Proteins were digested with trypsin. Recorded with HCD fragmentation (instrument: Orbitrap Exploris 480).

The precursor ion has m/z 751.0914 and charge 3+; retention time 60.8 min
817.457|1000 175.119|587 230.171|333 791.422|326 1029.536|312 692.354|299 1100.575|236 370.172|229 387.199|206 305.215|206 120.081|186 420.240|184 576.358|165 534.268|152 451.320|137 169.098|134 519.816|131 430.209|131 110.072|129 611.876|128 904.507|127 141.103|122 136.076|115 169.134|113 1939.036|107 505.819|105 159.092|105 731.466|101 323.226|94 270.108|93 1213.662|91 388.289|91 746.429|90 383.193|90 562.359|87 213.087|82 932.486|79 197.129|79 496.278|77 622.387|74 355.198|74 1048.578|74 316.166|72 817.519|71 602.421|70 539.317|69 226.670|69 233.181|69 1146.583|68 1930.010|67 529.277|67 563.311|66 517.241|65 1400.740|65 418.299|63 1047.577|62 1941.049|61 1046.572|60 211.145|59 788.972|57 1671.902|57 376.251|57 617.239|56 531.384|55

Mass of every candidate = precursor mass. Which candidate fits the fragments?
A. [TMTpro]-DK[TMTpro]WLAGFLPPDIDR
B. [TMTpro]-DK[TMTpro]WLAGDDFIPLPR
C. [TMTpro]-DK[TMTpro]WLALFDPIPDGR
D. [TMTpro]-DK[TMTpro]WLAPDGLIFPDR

Option D: [TMTpro]-DK[TMTpro]WLAPDGLIFPDR. b and y ions matched: 8 for A, 8 for B, 8 for C and 13 for D.

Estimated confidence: very strong
Assigned peaks: 175.12 = y1 | 387.20 = y3 | 534.27 = y4 | 817.46 = y7 | 932.49 = y8 | 1029.54 = y9 | 1100.58 = y10 | 1213.66 = y11 | 420.24 = b1 | 519.82 = b3++ | 576.36 = b4++ | 611.88 = b5++ | 746.43 = b8++ | 370.17 = y3-NH3 | 517.24 = y4-NH3 | 141.10 = internal AP-CO | 169.10 = internal AP | 213.09 = internal PD | 270.11 = internal PDG | 383.19 = internal PDGL | 496.28 = internal PDGLI | 120.08 = immonium F | 159.09 = immonium W | 305.22 = tag ion